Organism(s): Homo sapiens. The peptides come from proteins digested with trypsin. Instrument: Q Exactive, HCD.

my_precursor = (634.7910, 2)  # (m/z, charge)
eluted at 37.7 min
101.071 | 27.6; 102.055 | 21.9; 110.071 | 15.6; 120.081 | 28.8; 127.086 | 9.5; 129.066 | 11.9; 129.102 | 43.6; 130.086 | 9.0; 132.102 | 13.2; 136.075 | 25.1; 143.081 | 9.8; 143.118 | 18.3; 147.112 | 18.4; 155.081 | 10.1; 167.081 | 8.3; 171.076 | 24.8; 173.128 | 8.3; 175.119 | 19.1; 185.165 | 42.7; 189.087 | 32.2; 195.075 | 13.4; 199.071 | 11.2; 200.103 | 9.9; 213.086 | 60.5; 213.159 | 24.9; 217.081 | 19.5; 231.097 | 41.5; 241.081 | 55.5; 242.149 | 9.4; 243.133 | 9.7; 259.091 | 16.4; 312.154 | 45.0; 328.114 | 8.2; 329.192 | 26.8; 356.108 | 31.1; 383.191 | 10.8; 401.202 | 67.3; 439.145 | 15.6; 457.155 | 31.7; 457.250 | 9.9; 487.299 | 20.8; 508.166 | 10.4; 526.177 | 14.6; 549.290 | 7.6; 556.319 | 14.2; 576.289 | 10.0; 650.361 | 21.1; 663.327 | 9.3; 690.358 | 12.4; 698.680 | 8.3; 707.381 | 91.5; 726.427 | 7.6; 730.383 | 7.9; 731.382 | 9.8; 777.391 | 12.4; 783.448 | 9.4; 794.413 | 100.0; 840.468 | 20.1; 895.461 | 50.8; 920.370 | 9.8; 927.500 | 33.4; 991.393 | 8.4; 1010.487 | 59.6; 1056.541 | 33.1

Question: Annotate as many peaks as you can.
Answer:
ion	m/z
y1	132.102
y4	487.299
y5	650.361
y6	707.381
y7	794.413
y8	895.461
y9	1010.487
b2	259.091
y2-H2O	242.149
y2-NH3	243.133
y6-NH3	690.358
y7-NH3	777.391
b2-H2O	241.081
b3-H2O	356.108
b4-H2O	457.155
b8-H2O	920.370
a1	102.055
a2	231.097
int TS-H2O	171.076
int TS	189.087
int DT-H2O	199.071
int AQ	200.103
int DT	217.081
imm Q	101.071
imm Y	136.075

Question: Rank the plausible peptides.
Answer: EEDTSGYRAQI (confidence 0.99)

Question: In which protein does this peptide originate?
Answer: Desmoplakin (DSP, P15924), residues 1385 to 1395.